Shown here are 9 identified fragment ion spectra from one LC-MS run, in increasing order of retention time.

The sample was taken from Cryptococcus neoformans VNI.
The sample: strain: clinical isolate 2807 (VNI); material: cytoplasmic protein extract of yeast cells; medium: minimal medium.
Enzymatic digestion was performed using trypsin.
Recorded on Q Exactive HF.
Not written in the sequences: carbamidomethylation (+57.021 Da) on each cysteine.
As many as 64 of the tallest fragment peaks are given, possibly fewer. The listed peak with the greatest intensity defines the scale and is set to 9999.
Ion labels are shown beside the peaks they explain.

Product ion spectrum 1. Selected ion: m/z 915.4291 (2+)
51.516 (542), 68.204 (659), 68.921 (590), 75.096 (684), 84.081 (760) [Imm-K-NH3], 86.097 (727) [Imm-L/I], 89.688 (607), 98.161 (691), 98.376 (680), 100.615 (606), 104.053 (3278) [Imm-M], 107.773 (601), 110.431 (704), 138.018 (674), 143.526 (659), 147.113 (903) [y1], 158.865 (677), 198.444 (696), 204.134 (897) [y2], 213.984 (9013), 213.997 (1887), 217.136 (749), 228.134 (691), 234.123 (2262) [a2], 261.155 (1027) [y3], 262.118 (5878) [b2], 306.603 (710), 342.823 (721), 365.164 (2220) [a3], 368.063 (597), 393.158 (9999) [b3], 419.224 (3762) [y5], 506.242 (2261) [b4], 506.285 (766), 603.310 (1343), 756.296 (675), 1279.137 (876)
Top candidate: NFMIQGGDFTKGDGTGGK
Probability: 0.90
Lower-ranked matches: none in contention
PTMs: none | Precursor error: +1.2 ppm | Explained intensity: 56%

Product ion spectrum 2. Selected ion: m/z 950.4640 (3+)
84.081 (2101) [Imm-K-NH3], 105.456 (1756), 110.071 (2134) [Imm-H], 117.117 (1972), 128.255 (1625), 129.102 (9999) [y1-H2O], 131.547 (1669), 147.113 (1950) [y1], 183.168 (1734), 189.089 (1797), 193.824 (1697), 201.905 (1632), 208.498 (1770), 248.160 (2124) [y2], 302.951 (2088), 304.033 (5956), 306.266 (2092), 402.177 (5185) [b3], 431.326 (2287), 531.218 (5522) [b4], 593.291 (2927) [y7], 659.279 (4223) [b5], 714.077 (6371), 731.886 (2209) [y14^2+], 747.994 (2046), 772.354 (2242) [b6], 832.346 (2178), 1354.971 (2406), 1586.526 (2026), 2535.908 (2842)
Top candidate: YTHEQIGGDEEKPLYLVFHGGSGSTK
Probability: 0.90
Lower-ranked matches: none in contention
PTMs: none | Precursor error: +1.2 ppm | Explained intensity: 47%

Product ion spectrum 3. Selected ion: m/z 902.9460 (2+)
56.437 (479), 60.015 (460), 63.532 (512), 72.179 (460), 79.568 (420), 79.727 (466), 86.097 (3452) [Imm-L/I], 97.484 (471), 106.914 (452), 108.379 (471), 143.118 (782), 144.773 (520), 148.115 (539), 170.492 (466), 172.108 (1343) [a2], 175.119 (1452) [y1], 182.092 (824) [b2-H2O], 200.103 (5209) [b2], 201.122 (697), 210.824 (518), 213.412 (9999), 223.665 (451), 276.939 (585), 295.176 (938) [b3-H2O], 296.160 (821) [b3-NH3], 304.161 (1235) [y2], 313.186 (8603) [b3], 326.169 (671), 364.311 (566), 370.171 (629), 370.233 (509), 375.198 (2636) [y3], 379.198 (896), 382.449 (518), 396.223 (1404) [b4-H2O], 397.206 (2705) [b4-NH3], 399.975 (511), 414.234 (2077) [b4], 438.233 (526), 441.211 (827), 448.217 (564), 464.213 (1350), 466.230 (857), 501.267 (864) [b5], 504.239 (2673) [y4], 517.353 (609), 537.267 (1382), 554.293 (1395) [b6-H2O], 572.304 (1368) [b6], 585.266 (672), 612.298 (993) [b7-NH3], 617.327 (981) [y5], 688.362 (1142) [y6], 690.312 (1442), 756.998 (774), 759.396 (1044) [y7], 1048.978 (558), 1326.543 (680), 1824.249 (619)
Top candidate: QAITSAGSGCIAALEAER
Probability: 0.99
Lower-ranked matches: none in contention
PTMs: only the fixed ones | Precursor error: -0.6 ppm | Explained intensity: 56%

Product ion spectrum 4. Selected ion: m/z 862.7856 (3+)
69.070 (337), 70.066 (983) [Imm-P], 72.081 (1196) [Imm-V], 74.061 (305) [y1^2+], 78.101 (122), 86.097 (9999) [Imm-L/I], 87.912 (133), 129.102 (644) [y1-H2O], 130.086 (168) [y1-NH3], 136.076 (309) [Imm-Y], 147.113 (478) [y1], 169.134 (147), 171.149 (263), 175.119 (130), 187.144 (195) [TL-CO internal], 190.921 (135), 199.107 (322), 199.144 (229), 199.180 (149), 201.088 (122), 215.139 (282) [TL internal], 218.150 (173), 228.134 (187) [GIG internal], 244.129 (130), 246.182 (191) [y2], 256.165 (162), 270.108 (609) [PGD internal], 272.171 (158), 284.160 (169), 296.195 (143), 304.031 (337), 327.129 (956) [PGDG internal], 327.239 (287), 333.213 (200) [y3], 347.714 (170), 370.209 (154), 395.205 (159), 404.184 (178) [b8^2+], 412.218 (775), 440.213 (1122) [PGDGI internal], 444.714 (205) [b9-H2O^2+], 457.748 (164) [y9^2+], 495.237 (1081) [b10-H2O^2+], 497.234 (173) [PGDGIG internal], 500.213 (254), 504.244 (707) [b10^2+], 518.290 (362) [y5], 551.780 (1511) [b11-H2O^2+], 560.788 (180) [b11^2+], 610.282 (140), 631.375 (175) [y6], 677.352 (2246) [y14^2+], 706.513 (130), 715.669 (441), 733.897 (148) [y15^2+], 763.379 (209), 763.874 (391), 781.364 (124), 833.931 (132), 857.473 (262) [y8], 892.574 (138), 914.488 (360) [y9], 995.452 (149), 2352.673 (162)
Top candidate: KGADGNYTVTLIPGDGIGPEIANSVK
Probability: 0.90
Lower-ranked matches: none in contention
PTMs: none | Precursor error: +0.5 ppm | Explained intensity: 78%

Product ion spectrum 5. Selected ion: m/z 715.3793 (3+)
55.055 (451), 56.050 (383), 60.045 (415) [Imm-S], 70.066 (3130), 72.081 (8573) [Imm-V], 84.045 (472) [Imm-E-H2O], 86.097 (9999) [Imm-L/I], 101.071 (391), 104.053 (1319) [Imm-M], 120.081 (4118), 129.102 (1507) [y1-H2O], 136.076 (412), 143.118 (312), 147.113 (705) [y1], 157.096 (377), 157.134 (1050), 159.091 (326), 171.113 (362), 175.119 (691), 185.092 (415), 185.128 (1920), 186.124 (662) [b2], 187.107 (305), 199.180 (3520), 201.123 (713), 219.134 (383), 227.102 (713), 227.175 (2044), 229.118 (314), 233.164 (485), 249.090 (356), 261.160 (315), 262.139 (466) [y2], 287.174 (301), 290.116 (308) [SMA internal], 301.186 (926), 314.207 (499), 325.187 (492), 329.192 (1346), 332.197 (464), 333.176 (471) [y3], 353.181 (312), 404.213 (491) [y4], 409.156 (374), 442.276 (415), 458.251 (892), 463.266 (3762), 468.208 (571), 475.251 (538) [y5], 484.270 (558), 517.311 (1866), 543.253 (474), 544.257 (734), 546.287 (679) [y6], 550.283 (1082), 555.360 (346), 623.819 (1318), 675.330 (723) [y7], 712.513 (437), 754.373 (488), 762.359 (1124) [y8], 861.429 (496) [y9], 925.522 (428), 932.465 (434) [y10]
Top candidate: GKLGANAILGVSMAVSEAAAADK
Probability: 0.90
Lower-ranked matches: none in contention
PTMs: none | Precursor error: -6.8 ppm | Explained intensity: 41%

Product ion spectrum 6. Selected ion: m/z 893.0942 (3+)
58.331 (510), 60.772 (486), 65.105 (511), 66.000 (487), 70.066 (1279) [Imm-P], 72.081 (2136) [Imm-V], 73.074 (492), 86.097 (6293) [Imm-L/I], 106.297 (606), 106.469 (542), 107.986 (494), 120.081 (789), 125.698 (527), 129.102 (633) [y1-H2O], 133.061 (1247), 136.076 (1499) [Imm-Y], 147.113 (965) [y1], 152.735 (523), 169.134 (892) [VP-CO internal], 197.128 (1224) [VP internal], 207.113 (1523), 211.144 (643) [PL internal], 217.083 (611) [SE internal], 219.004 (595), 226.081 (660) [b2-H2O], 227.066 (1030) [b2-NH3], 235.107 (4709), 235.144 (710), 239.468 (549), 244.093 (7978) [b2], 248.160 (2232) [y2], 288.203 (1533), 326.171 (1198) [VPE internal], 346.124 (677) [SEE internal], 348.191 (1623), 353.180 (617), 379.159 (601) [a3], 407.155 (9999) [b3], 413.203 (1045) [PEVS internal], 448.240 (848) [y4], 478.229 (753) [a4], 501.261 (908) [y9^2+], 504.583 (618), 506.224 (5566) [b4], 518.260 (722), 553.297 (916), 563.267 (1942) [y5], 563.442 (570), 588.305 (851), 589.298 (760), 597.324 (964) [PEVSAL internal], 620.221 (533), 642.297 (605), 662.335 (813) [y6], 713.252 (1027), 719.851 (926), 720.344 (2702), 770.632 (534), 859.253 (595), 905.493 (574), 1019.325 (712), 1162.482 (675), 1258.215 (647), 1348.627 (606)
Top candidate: DQYVPEVSALAASEESPLEVDAETK
Probability: 0.90
Lower-ranked matches: none in contention
PTMs: none | Precursor error: -1.7 ppm | Explained intensity: 61%

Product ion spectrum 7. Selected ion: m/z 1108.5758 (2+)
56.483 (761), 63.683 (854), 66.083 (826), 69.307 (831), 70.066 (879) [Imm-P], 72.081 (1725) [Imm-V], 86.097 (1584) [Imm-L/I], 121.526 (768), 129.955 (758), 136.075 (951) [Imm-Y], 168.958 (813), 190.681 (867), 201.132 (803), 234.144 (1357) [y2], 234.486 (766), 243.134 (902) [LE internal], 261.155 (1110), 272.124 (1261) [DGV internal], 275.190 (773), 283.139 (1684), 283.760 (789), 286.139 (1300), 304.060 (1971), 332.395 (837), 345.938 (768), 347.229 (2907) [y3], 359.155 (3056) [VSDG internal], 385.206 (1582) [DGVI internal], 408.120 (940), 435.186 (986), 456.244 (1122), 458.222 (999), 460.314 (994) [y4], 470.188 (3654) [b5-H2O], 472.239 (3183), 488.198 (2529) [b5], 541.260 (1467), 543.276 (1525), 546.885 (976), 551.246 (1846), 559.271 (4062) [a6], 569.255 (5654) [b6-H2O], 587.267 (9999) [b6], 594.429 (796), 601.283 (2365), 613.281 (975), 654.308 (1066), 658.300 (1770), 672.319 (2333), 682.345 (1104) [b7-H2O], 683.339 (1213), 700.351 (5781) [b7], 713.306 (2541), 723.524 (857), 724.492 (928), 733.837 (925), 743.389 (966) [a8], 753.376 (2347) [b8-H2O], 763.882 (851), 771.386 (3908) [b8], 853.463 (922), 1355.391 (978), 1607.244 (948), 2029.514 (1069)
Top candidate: EVSDGVIAPGYEPEALEILSK
Probability: 0.90
Lower-ranked matches: none in contention
PTMs: none | Precursor error: +5.0 ppm | Explained intensity: 53%

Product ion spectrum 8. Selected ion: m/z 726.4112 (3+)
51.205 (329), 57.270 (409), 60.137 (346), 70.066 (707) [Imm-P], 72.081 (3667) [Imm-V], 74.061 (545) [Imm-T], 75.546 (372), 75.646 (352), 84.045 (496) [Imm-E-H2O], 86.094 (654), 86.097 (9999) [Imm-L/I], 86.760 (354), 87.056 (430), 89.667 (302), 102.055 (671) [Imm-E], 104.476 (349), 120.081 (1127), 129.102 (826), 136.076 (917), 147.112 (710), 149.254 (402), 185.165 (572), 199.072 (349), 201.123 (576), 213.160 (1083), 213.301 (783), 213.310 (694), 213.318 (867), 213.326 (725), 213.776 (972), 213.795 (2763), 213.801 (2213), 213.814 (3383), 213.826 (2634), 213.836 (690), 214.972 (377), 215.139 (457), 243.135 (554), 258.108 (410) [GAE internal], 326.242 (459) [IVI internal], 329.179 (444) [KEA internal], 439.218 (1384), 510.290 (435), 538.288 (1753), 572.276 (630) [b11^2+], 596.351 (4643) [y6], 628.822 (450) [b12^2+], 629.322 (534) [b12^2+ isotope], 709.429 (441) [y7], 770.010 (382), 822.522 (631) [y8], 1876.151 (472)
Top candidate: DDIKEALTGAEIVIIPAGVPR
Probability: 0.90
Lower-ranked matches: none in contention
PTMs: none | Precursor error: +0.7 ppm | Explained intensity: 44%

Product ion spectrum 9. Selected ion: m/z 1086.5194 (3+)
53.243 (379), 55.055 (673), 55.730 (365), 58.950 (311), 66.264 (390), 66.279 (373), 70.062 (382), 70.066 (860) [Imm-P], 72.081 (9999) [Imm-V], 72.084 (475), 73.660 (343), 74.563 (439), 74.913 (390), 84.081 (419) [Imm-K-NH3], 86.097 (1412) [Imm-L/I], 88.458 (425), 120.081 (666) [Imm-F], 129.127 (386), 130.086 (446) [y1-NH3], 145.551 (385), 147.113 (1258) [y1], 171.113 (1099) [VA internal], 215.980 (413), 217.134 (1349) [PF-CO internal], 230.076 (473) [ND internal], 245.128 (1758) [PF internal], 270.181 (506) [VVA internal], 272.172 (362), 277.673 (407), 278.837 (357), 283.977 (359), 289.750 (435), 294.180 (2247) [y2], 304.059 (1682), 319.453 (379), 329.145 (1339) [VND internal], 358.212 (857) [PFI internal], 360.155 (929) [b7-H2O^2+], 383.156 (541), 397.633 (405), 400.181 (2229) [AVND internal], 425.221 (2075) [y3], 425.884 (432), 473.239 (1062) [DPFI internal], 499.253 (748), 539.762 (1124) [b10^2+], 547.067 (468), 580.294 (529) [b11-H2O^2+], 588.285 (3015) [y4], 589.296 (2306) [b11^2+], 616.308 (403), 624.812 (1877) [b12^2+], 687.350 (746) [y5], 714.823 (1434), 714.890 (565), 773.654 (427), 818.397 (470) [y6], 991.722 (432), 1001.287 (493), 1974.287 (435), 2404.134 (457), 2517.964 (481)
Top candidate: NAIEHGDLEVVAVNDPFIDLDYMVYMFK
Probability: 0.90
Lower-ranked matches: none in contention
PTMs: none | Precursor error: -3.0 ppm | Explained intensity: 70%